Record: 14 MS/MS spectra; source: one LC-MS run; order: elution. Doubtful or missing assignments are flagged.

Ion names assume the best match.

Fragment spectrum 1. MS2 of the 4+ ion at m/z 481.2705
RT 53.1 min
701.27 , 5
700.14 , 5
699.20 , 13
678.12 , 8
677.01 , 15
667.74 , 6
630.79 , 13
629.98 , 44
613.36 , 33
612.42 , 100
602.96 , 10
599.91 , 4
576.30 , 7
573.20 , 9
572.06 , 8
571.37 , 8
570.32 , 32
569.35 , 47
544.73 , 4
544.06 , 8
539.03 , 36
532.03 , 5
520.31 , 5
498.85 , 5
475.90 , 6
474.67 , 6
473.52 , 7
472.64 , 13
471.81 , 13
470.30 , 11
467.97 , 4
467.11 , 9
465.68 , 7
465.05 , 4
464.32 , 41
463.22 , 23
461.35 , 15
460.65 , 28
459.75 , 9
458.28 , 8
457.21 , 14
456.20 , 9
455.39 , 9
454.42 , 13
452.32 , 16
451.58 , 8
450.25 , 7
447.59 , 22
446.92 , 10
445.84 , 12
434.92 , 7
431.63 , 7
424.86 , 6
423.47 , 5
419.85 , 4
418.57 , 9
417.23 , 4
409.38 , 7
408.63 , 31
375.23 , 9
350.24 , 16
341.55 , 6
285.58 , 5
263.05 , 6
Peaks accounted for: 612.42 is y5+, 424.86 is y7++ +VH, 539.03 is y9++ +ID, 408.63 is y10+++ +F, 677.01 is y11++ +E, 457.21 is b3+ +(cam)-REN, 699.20 is b5+ +LE, 350.24 is b5++, 613.36 is y5+ isotope, 700.14 is b5+ isotope
ID: (cam)-RENLEFIDVHVKLPR (possible, 55%); RE(cam)NLEFIDVHVKLPR (unlikely, 10%)
The peaks do not settle the modification site.

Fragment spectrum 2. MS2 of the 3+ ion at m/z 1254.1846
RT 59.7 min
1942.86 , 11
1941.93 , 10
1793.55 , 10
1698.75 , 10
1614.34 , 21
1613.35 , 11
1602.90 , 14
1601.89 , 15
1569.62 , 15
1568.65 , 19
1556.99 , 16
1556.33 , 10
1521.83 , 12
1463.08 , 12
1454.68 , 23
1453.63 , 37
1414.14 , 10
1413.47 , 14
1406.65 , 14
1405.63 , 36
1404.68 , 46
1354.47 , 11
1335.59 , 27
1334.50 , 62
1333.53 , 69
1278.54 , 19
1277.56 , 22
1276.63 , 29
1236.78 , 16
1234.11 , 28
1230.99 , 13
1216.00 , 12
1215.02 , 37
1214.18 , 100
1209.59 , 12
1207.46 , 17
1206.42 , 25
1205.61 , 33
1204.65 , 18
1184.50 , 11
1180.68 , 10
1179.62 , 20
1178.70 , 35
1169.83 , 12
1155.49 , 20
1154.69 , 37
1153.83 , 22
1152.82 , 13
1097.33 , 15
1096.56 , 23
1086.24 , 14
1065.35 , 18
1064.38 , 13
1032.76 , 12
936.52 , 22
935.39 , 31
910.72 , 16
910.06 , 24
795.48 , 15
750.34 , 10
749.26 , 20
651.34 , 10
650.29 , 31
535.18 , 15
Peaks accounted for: 535.18 is y4+, 650.29 is y5+ +D, 749.26 is y6+ +V, 935.39 is y8+ +GE, 1064.38 is y9+ +E, 1276.63 is y11+ +PD, 1333.53 is y12+ +G, 1404.68 is y13+ +A, 795.48 is y15++ +GQ, 910.06 is y18++ +GGD, 1096.56 is y21++ +EED, 1153.83 is y22++ +D, 1463.08 is y27++, 1601.89 is y29++ +YD, 1354.47 is b11+, 1453.63 is b12+ +V, 1568.65 is b13+ +D, 1086.24 is b19++, 1178.70 is b21++ +GQ, 1214.18 is b22++ +A, 1413.47 is b26++, 1613.35 is b30++, 1793.55 is b33++ +SC(cam)L, 651.34 is y5+ isotope, 750.34 is y6+ isotope, 936.52 is y8+ isotope, 1277.56 is y11+ isotope, 1334.50 is y12+ isotope, 1405.63 is y13+ isotope, 1454.68 is b12+ isotope, 1569.62 is b13+ isotope
ID: VDVDEYDENKFVDEEDGGDGQAGPDEGEVDSC(cam)LR at M+1 (likely, 80%); VDVDEYDEN(deam)KFVDEEDGGDGQAGPDEGEVDSC(cam)LR (unlikely, 5%)

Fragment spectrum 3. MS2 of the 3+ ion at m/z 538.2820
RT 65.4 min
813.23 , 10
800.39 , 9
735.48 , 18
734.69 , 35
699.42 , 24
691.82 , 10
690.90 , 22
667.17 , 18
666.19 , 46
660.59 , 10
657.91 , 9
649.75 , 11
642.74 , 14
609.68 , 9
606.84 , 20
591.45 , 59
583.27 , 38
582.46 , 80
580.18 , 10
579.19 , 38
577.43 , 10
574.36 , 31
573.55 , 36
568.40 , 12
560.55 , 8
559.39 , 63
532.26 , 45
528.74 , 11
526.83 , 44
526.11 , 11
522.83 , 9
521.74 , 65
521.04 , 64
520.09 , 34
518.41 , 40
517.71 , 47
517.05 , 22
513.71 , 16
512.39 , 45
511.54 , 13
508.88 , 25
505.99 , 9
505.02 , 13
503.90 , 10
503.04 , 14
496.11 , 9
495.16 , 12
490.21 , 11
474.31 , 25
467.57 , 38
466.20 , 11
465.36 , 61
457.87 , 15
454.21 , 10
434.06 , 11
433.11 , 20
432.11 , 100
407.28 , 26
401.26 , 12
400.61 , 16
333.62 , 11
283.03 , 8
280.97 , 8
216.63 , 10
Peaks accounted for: 432.11 is y3+ +PC(cam)R, 579.19 is y4+ +F, 666.19 is y5+ +S, 813.23 is y6+ +F, 407.28 is y6++, 457.87 is y7++ +T, 657.91 is y11++, 495.16 is b4+, 699.42 is b6+ +GF, 800.39 is b7+ +T, 400.61 is b7++, 474.31 is b8++ +F, 517.71 is b9++ +S, 591.45 is b10++ +F, 532.26 is parent-H2O+++, 433.11 is y3+ isotope, 580.18 is y4+ isotope, 667.17 is y5+ isotope
ID: (cam)-KLPVGFTFSFPC(cam)R (possible, 55%); K(cam)LPVGFTFSFPC(cam)R (unlikely, 10%)
The peaks do not settle the modification site.

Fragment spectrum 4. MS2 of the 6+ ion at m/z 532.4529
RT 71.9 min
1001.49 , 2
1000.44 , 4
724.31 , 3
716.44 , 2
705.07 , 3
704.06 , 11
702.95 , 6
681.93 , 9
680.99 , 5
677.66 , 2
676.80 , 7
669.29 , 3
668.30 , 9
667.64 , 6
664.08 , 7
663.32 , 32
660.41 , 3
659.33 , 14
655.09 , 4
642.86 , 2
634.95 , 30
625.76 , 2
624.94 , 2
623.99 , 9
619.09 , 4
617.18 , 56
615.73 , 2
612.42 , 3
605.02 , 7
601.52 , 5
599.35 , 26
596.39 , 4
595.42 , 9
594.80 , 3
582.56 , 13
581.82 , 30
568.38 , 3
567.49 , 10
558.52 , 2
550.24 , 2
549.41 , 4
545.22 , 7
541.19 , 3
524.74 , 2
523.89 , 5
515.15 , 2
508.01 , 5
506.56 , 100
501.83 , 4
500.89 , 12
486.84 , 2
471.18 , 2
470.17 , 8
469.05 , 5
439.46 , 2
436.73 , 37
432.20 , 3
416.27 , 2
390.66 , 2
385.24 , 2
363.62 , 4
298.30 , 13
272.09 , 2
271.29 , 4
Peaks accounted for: 416.27 is y3+ +KLR, 567.49 is y9++, 623.99 is y10++ +L, 659.33 is y11++ +A, 581.82 is y16+++, 470.17 is b5+, 541.19 is b6+ +A, 668.30 is b14++, 724.31 is b15++ +L, 663.32 is y5-H2O+, 471.18 is b5+ isotope
ID: VADALANAAGHLDDLPGALSALSDLHAH(cam)KLR (unlikely, 25%); VADALANAAGHLDDLPGALSALSDLH(cam)AHKLR (unlikely, 5%)
The peaks do not settle the modification site.

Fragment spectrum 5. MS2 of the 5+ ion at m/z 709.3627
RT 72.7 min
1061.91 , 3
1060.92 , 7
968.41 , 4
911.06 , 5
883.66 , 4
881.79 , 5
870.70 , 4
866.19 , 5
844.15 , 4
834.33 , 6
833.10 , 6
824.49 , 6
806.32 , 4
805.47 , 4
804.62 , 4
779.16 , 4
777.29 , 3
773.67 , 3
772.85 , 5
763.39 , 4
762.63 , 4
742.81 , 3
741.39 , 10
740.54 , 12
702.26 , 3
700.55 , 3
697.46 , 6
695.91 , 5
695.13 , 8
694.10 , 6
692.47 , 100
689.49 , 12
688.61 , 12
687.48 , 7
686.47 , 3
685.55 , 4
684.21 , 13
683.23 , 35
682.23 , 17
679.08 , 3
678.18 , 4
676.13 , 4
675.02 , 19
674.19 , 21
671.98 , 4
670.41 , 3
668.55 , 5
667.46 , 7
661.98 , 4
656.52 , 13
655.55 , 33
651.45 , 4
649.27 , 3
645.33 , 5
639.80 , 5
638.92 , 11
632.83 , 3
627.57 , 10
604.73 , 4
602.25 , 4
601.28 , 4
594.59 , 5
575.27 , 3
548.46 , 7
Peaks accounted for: 655.55 is y11++, 740.54 is y13++ +GI
ID: FAHTNIESLVKEYDDN(deam)GEGITIFRPLHLANK (likely, 80%)

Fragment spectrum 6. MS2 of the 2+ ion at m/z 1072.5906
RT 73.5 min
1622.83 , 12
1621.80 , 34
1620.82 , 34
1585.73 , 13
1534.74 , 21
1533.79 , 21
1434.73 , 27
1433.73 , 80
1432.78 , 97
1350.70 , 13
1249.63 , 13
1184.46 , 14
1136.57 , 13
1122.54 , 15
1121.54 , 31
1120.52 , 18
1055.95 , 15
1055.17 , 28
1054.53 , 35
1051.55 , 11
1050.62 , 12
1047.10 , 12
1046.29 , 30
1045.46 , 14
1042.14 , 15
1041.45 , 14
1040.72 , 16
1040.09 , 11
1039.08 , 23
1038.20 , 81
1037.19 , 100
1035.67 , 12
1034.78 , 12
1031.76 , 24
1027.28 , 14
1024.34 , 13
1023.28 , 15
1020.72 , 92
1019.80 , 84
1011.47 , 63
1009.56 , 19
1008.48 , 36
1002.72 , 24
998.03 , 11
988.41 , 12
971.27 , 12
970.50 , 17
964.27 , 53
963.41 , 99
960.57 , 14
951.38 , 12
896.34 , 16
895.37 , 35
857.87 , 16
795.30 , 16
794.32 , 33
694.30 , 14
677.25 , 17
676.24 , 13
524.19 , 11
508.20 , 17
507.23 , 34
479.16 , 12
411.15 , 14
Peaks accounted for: 508.20 is y4+, 794.32 is y7+ +GTQ, 895.37 is y8+ +T, 1008.48 is y9+ +L, 1121.54 is y10+ +L, 1432.78 is y13+ +PTL, 1533.79 is y14+ +T, 1620.82 is y15+ +S, 411.15 is b4+, 524.19 is b5+ +L, 1136.57 is b11+, 1249.63 is b12+ +L, 1350.70 is b13+ +T, 507.23 is b5-NH3+, 694.30 is b7-H2O+, 795.30 is y7+ isotope, 896.34 is y8+ isotope, 1009.56 is y9+ isotope, 1122.54 is y10+ isotope, 1433.73 is y13+ isotope, 1534.74 is y14+ isotope, 1621.80 is y15+ isotope
ID: (cam)-GPQALSTPTLLLTGTQLYGR (unlikely, 35%)

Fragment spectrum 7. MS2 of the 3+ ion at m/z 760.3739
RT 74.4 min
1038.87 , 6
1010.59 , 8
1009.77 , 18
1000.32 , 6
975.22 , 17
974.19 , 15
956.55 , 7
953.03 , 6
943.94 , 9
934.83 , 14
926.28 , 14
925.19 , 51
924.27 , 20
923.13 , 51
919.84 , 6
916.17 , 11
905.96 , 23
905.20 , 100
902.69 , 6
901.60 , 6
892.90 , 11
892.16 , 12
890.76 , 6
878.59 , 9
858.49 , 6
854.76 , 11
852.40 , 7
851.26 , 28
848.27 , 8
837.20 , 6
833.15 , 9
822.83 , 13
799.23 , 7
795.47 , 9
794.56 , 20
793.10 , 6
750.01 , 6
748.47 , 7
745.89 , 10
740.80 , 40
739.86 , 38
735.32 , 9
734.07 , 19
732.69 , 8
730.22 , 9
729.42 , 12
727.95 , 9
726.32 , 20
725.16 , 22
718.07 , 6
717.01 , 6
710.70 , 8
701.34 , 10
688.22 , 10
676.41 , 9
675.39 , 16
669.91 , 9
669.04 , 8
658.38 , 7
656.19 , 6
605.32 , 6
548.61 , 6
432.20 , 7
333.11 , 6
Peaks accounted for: 701.34 is y14++, 794.56 is y15++ +W, 851.26 is y16++ +L, 974.19 is y18++ +VF, 1009.77 is y19++ +A, 333.11 is b3+ +(cam)-FGA, 432.20 is b4+ +V, 878.59 is b7+ +FLW
ID: (cam)-FGAVFLWDTGSSVGEITGHNK (unlikely, 30%)

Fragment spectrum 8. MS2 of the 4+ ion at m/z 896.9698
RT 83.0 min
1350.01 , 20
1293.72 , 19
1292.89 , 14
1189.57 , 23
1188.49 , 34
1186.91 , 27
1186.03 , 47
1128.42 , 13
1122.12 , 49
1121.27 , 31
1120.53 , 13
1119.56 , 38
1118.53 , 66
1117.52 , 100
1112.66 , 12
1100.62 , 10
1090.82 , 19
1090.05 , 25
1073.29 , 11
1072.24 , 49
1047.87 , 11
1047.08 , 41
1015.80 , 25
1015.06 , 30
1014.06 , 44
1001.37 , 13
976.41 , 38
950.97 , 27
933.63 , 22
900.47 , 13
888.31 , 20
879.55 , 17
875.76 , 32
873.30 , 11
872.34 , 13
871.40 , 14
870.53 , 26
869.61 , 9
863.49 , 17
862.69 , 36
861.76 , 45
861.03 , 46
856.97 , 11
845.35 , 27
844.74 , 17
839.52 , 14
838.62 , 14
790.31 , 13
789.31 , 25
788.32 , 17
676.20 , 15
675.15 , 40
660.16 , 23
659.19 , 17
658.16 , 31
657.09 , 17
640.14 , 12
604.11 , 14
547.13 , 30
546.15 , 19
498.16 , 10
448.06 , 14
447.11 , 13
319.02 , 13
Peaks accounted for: 447.11 is y4+, 546.15 is y5+ +V, 788.32 is y7+ +EL, 1072.24 is y20++, 498.16 is b4+, 856.97 is b16++, 1128.42 is b21++, 838.62 is b23+++ +EE, 1292.89 is b24++ +A, 870.53 is y8-NH3+, 879.55 is b8-H2O+, 869.61 is a8+ or y8-H2O+, 871.40 is y8-NH3+ isotope
ID: LVWVPSSKNGFEPASLKEEVGEEAIVELVENGK at M+1 (likely, 65%); LVWVPSSKNGFEPASLKEEVGEEAIVELVEN(deam)GK (unlikely, 20%)

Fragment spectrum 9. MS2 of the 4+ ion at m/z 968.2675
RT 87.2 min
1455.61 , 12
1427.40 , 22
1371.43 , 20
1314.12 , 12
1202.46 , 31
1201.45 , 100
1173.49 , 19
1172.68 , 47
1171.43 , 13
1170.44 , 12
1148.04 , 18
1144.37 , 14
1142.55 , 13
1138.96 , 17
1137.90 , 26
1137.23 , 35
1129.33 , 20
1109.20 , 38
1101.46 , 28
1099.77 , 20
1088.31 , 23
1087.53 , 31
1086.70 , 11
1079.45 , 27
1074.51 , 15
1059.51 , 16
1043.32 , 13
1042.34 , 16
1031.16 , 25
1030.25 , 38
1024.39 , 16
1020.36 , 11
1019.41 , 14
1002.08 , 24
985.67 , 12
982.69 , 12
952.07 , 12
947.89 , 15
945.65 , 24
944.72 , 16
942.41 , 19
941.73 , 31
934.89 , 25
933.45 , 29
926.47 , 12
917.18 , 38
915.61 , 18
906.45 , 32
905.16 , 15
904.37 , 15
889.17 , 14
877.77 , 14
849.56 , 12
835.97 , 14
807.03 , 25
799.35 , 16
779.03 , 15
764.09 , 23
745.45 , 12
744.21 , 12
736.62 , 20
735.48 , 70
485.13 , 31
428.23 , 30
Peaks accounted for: -
ID: no reliable match

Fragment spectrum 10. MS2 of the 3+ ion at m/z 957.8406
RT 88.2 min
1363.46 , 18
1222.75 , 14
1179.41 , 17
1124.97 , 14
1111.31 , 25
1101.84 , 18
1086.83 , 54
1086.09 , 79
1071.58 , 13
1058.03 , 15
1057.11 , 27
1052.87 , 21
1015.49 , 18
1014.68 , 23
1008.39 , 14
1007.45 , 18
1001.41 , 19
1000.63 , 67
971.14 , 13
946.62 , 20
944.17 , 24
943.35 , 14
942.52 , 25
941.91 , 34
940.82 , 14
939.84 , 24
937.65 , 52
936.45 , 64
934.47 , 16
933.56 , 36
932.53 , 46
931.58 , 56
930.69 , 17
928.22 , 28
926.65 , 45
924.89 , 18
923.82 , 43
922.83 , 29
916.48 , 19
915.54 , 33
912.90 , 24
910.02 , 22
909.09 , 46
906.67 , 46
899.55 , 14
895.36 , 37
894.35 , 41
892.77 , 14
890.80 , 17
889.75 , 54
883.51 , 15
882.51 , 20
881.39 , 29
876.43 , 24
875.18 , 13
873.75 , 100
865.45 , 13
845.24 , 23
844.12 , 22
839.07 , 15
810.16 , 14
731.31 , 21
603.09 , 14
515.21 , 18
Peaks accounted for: 731.31 is y6+, 1007.45 is y8+ +YL, 810.16 is y13++, 1052.87 is y18++, 1179.41 is y21++ +PGV, 1222.75 is y22++ +S, 515.21 is b5+, 881.39 is b9+, 876.43 is b17++, 1014.68 is b19++ +LY, 1363.46 is b25++, 882.51 is b9+ isotope, 1008.39 is y8+ isotope
ID: (cam)-LGSLSPGVLDGLSQLQELYLQNNDLK (possible, 40%)

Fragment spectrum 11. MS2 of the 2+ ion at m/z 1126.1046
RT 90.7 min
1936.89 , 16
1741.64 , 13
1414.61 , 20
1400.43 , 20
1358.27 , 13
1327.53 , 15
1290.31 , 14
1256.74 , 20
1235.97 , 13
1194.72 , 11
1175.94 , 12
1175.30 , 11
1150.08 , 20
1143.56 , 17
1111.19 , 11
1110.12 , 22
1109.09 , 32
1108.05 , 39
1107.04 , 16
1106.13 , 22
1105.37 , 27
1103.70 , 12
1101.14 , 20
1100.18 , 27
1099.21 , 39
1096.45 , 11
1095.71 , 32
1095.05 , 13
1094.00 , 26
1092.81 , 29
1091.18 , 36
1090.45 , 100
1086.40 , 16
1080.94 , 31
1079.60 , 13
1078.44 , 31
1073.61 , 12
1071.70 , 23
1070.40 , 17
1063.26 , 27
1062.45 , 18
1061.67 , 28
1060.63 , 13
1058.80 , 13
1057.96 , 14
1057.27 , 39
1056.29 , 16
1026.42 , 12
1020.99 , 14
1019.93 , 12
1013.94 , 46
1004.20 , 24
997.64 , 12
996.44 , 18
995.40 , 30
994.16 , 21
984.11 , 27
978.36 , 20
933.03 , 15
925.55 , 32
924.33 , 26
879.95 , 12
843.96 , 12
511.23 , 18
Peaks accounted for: 511.23 is y5+, 924.33 is y9+, 995.40 is y10+ +A, 925.55 is b9+, 1327.53 is b13+, 1936.89 is b19+, 978.36 is b10-H2O+ or y10-NH3+
ID: (cam)-GVPVAEEVSALFAGELNPVAPK (possible, 40%)

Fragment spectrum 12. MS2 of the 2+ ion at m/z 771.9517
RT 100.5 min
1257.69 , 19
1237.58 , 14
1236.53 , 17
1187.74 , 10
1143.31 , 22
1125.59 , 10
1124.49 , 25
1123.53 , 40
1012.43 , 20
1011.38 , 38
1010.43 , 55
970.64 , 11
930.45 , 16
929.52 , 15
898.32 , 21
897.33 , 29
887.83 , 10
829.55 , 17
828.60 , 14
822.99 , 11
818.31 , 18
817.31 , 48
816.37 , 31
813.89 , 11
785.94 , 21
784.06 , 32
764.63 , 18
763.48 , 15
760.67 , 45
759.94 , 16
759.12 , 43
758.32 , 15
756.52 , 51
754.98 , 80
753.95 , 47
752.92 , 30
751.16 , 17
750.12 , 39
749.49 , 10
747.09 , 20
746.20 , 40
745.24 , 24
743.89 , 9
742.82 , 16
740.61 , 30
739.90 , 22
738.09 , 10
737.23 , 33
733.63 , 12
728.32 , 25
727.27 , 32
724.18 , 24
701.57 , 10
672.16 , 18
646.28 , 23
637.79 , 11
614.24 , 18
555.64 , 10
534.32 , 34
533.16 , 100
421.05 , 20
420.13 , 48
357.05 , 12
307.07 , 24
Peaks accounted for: 307.07 is y2+ +C(cam)K, 420.13 is y3+ +I, 533.16 is y4+ +L, 646.28 is y5+ +L, 816.37 is y7+ +GL, 929.52 is y8+ +I, 1257.69 is y12+, 357.05 is b3+ +(cam)-DIA, 614.24 is b6+ +SGL, 727.27 is b7+ +I, 897.33 is b9+ +GL, 1010.43 is b10+ +L, 1123.53 is b11+ +L, 1236.53 is b12+ +I, 534.32 is y4+ isotope, 898.32 is b9+ isotope, 1011.38 is b10+ isotope, 1124.49 is b11+ isotope, 1237.58 is b12+ isotope
ID: (cam)-DIASGLIGLLLIC(cam)K (likely, 75%)

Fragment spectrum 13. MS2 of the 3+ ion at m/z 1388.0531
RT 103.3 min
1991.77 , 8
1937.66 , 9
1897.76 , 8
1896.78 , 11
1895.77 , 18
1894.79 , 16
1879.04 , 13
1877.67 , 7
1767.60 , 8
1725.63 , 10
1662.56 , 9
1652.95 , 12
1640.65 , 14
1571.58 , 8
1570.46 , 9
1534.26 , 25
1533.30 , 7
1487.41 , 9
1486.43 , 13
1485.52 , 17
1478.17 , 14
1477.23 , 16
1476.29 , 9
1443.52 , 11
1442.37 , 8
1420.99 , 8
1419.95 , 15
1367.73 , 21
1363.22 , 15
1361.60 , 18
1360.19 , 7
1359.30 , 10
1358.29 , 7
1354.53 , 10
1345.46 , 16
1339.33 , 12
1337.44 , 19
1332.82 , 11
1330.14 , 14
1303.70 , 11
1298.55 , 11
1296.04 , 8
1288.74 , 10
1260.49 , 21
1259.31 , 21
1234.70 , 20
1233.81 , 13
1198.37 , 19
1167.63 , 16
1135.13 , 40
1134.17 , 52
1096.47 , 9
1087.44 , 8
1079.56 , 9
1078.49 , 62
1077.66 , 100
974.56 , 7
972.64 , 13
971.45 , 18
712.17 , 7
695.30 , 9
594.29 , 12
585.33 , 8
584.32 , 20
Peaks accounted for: 584.32 is y5+, 974.56 is y8+ +YVQ, 1288.74 is y11+ +GQE, 971.45 is y17++, 1077.66 is y19++ +PD, 1134.17 is y20++ +L, 1198.37 is y21++ +Q, 1233.81 is y22++ +A, 1298.55 is y23++ +E, 1419.95 is y25++ +NE, 1533.30 is y27++ +LN, 1640.65 is y29++ +DV, 1096.47 is b10+, 1725.63 is b31++, 1894.79 is b34++ or b17+, 585.33 is y5+ isotope
ID: DVLVTQLLDVLNNEEAQLPDPAIEDQGQEYVQPILNK at M+1 (unlikely, 30%); DVLVTQLLDVLNN(deam)EEAQLPDPAIEDQGQEYVQPILNK (unlikely, 20%); DVLVTQLLDVLN(deam)NEEAQLPDPAIEDQGQEYVQPILNK (unlikely, 20%); DVLVTQLLDVLNNEEAQ(deam)LPDPAIEDQGQEYVQPILNK (unlikely, 15%)
A deamidated peptide is hard to tell from a heavier isotope of the unmodified one.

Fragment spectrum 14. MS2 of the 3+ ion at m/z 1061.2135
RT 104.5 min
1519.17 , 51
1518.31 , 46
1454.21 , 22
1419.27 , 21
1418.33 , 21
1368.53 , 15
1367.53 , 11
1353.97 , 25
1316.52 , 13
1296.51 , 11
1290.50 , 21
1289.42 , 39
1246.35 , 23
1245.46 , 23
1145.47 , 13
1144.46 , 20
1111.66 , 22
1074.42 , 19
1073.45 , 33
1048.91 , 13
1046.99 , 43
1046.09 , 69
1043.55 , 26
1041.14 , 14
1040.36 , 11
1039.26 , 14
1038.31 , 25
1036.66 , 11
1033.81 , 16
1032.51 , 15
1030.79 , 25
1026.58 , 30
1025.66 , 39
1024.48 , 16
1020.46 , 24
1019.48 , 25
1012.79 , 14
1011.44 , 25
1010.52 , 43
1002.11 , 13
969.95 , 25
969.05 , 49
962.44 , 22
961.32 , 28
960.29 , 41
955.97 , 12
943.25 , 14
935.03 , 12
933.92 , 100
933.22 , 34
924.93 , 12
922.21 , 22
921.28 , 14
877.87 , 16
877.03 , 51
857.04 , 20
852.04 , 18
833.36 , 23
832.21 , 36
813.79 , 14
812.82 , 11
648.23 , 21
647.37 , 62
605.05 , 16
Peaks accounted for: 605.05 is y5+, 832.21 is y7+ +NL, 960.29 is y8+ +Q, 1073.45 is y9+ +L, 1144.46 is y10+ +A, 1245.46 is y11+ +T, 1316.52 is y12+ +A, 1025.66 is b8+, 1296.51 is b10+ +DR, 1367.53 is b11+ +A, 812.82 is b13++ +QE, 877.03 is b14++ +Q, 933.92 is b15++ +L, 969.05 is b16++ +A, 1019.48 is b17++ +T, 1111.66 is b19++ +AL, 1289.42 is b22++ +QNL, 1353.97 is b23++ +E, 1418.33 is b24++ +E, 1518.31 is b26++ +AE, 1010.52 is b17-H2O++, 1046.09 is b18-H2O++, 943.25 is y17++ or y8-NH3+, 833.36 is y7+ isotope, 961.32 is y8+ isotope, 1026.58 is b8+ isotope, 1074.42 is y9+ isotope, 1145.47 is y10+ isotope, 1246.35 is y11+ isotope
ID: (cam)-IQLLEEELDRAQEQLATALQNLEEAEK (possible, 40%); IQLLE(cam)EELDRAQEQLATALQNLEEAEK (unlikely, 5%); IQLLEE(cam)ELDRAQEQLATALQNLEEAEK (unlikely, 5%)
The peaks do not settle the modification site.

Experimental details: The protease used was trypsin. The experiment used CID for fragmentation. MS2 resolution: low (0.5 m/z tolerance).